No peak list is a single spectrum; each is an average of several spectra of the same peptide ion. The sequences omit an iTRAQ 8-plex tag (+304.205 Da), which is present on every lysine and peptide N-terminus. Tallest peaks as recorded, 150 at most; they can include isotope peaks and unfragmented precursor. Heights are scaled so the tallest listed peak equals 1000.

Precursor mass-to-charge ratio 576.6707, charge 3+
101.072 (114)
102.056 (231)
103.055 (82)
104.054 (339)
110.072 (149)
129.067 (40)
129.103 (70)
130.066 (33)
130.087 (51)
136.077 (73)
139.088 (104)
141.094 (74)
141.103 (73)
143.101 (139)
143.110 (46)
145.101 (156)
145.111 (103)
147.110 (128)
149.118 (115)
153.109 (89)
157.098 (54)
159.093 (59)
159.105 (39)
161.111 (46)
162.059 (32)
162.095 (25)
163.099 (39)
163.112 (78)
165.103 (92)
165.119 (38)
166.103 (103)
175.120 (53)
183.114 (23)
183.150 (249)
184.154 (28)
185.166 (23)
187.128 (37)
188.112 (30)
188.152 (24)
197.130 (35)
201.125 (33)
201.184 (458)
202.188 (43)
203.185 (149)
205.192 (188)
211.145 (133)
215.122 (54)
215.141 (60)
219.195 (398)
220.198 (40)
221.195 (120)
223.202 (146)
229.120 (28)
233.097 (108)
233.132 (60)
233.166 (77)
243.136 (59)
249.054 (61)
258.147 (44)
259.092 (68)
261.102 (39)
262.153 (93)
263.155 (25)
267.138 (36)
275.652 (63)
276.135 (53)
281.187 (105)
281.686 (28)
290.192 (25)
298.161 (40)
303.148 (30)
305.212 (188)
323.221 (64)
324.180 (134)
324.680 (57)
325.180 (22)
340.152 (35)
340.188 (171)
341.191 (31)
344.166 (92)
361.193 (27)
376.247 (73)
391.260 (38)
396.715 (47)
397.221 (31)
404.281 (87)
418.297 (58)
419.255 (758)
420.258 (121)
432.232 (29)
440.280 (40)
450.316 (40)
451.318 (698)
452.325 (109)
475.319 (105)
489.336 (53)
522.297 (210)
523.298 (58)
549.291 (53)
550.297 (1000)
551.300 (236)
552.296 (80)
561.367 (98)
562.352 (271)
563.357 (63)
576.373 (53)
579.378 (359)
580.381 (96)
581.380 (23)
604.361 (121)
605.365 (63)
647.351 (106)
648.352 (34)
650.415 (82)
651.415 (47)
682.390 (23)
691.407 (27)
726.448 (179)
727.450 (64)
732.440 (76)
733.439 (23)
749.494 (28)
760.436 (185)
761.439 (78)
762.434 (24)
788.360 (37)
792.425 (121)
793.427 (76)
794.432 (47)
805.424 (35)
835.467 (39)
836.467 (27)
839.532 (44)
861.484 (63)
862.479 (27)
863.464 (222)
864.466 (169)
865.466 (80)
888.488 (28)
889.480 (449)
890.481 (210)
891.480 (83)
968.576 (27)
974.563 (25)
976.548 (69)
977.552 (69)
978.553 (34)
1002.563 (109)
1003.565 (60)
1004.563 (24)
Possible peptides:
- NMPIELFQK (99%)
Modifications: only the fixed ones | Intensity explained: 46% | Cleavages seen: 8 of 8 | Stretches of unproven order: none
Peak labels:
ion	m/z
immonium Q	101.072
immonium E	102.056
immonium M	104.054
y2^2+	290.192
tag ion	305.212
int. PIE	340.188
int. PIE isotope	341.191
a1	391.260
b1	419.255
b1 isotope	420.258
y1	451.318
y1 isotope	452.325
b2	550.297
b2 isotope	551.300
b2 2nd isotope	552.296
y2-18	561.367
y2-17	562.352
y2-17 isotope	563.357
y2	579.378
y2 isotope	580.381
y2 2nd isotope	581.380
b3	647.351
b3 isotope	648.352
y3	726.448
y3 isotope	727.450
a4	732.440
a4 isotope	733.439
b4	760.436
b4 isotope	761.439
b4 2nd isotope	762.434
y4	839.532
a5	861.484
a5 isotope	862.479
b5	889.480
b5 isotope	890.481
b5 2nd isotope	891.480
y5	968.576
a6	974.563
b6	1002.563
b6 isotope	1003.565
b6 2nd isotope	1004.563

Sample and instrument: The sample was taken from Escherichia coli. Fragmentation method: HCD.